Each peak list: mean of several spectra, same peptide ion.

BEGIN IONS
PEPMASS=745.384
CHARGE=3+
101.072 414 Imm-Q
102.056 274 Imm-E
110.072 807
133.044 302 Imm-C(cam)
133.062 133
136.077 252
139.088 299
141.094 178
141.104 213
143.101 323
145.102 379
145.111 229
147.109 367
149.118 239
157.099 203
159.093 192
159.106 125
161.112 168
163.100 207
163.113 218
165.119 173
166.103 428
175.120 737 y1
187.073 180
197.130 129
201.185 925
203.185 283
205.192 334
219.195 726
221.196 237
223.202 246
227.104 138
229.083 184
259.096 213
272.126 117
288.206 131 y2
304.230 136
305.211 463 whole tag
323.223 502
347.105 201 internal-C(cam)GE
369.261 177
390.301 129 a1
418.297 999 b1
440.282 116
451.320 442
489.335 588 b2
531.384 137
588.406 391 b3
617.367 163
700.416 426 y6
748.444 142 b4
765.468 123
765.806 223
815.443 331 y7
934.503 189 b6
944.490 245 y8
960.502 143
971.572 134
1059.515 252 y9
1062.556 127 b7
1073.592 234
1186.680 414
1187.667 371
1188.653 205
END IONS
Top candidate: (itraq8)-IAVC(cam)GEQLDEN(deam)GQNLIR
Reliability: 99%
Also possible: -
Elemental formula: C86[13C]7H156N27[15N]O33S; Calculated mass: 2233.1316 Da; Explained intensity: 34%; Cleavages seen: 12 of 16; Protein: ATP synthase subunit delta (atpH, P0ABA4); Taxon: Escherichia coli; Residues whose order the peaks leave open: G5-E6, G12-L15

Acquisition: In terms of species, the sample is from Escherichia coli. Peptides were fragmented with HCD.